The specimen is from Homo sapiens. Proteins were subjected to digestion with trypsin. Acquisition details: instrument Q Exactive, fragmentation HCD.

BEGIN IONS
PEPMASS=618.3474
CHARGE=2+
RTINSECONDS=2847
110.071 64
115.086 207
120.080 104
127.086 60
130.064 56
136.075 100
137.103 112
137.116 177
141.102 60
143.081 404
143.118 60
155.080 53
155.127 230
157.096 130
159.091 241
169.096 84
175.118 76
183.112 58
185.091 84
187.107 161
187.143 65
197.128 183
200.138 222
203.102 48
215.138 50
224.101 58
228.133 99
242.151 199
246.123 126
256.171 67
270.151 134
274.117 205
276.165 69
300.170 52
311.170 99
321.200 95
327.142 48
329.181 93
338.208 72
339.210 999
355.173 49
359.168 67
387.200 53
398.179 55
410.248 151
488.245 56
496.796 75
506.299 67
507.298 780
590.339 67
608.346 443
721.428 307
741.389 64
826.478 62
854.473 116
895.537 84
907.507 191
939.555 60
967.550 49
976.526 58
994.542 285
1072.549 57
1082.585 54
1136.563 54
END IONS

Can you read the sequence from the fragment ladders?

The precursor sits at m/z 618.3474 with charge 2+, so the neutral mass is 1234.680 Da.

Stepping through the y ions from the C-terminus, beginning from water plus a proton (19.018):
y1 155.127: +136.109 = K(+8.01)
y3 339.210: +184.083 = possibly P + S (order not shown)
y4 410.248: +71.038 = A
y5 507.298: +97.050 = P
y6 608.346: +101.048 = T
y7 721.428: +113.082 = L/I
y8 907.507: +186.079 = W
Whole peptide (MH+) minus the last y ion: 328.18 = an unassigned stretch

The b-ion series, read from the N-terminus, with a start of 1.007 (one proton):
b2 143.081: +142.074 = a gap consistent with A + A
b3 242.151: +99.070 = V
b4 329.181: +87.030 = S
b? 994.542: +665.361 = an unassigned stretch
Delta mass, final b ion to full peptide (MH+ minus water): 223.13 = an unassigned stretch

Between the cleavages of b 994.542 and y 339.210, by the precursor mass: 97.06 = P
Between the cleavages of b 994.542 and y 155.127, by the precursor mass: 87.03 = S

These singly charged ions give only part of the sequence: [142.074]VSWLTPAPSK[Label:13C(6)15N(2)]. Leu and Ile weigh the same, so both are written L.

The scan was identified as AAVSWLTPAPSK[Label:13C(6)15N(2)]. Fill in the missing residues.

142.074: AA, 142.074 by calculation
Whole peptide: calculated 1234.680 Da, measured 1234.680.

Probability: 0.99
Matched peaks: 115.086 [a_2], 137.116 [y_1-H2O], 141.102 [internal PA-CO], 143.081 [b_2], 155.127 [y_1], 157.096 [internal PS-CO], 159.091 [imm W], 169.096 [internal PA], 185.091 [internal PS], 187.107 [internal VS], 187.143 [internal LT-CO], 197.128 [internal LT-H2O], 215.138 [internal LT], 242.151 [b_3], 246.123 [internal SW-CO], 274.117 [internal SW], 300.170 [internal WL], 311.170 [b_4-H2O], 321.200 [y_3-H2O], 329.181 [b_4], 339.210 [y_3], 387.200 [internal SWL], 410.248 [y_4], 488.245 [internal SWLT], 507.298 [y_5], 590.339 [y_6-H2O], 608.346 [y_6], 721.428 [y_7], 907.507 [y_8], 976.526 [b_10-H2O], 994.542 [b_10]